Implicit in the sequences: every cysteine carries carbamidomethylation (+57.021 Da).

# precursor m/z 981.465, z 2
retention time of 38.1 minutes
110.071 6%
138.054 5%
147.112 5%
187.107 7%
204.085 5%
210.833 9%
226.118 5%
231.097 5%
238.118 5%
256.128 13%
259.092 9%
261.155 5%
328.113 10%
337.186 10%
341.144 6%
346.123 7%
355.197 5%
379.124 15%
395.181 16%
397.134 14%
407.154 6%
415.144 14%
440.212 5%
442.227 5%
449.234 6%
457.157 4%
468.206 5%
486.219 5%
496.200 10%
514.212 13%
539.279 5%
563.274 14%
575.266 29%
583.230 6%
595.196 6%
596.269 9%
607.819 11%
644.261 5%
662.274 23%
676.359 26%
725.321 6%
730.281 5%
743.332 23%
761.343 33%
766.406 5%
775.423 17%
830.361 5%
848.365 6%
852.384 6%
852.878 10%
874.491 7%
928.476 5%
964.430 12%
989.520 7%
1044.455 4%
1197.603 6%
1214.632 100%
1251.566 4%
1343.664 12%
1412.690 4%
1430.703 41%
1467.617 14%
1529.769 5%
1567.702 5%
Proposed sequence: EESSVSEPQDVVLNSTNK
Certainty: 0.99
Also possible: none found
Modifications: none | Molecular formula: C80H132N22O35 | Monoisotopic mass: 1960.9225 Da | Backbone bonds with an ion: 14 of 17 | Protein match: La-related protein 1B-like (LOC116291868, A0A6P8HJB4) | Residues: 17-34 | Measured neutral mass: 1960.915 Da | Residues whose order the peaks leave open: P8-Q9, S15-T16
Matched peaks: 147.112 -> y1, 187.107 -> int SV, 226.118 -> int PQ, 231.097 -> a2, 259.092 -> b2, 261.155 -> y2, 328.113 -> b3-H2O, 341.144 -> int PQD, 346.123 -> b3, 415.144 -> b4-H2O, 440.212 -> int PQDV, 442.227 -> int QDVV, 449.234 -> y4, 514.212 -> b5-H2O, 539.279 -> int PQDVV, 563.274 -> y5, 607.819 -> y11++, 676.359 -> y6, 730.281 -> b7-H2O, 775.423 -> y7, 874.491 -> y8, 989.520 -> y9, 1197.603 -> y11-NH3, 1214.632 -> y11, 1343.664 -> y12, 1412.690 -> y13-H2O, 1430.703 -> y13, 1529.769 -> y14

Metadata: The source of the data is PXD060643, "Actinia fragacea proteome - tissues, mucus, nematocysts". Sample origin: Actinia fragacea. Sample conditions: extract: SDT buffer protein extract, trypsin digest. Proteolysis: trypsin. Spectra were acquired on Q Exactive HF.